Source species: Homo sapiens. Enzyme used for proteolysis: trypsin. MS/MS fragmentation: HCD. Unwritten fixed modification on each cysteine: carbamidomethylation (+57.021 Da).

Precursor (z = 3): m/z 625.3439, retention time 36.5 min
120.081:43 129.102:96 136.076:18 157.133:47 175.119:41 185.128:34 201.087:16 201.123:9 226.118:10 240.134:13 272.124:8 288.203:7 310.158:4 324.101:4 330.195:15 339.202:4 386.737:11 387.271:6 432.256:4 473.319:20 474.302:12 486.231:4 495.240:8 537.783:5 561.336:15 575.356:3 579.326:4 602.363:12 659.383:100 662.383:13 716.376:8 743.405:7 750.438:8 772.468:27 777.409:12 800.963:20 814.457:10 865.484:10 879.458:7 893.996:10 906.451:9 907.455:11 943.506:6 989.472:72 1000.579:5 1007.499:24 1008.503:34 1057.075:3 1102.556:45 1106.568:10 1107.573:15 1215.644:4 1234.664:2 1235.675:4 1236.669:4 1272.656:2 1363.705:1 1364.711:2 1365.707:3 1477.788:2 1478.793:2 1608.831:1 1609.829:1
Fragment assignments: 175.119 is y1 +R, 473.319 is y4 +GLK, 602.363 is y5 +E, 659.383 is y6 +G, 330.195 is y6 2+, 772.468 is y7 +L, 386.737 is y7 2+, 1000.579 is y9 +DL, 750.438 is y13 2+, 800.963 is y14 2+ +T, 865.484 is y15 2+ +E, 893.996 is y16 2+ +G, 743.405 is b7, 989.472 is b9 +MD, 495.240 is b9 2+, 1102.556 is b10 +L, 1215.644 is b11 +L, 1272.656 is b12 +G, 486.231 is b9-H2O 2+, 777.409 is b15-H2O 2+, 201.123 is internal-TV
Possible peptides:
1. SGETVRLMDLLGEGLKR 0.99
Elemental formula: C79H140N24O26S
Precursor mass error: +0.4 ppm
Cleavages seen: 12 of 16
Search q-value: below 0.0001
From protein: Arginine--tRNA ligase, cytoplasmic (RARS1, P54136)
Position in protein: 456-472
Order not shown by the fragments: V5-L7, G14-K16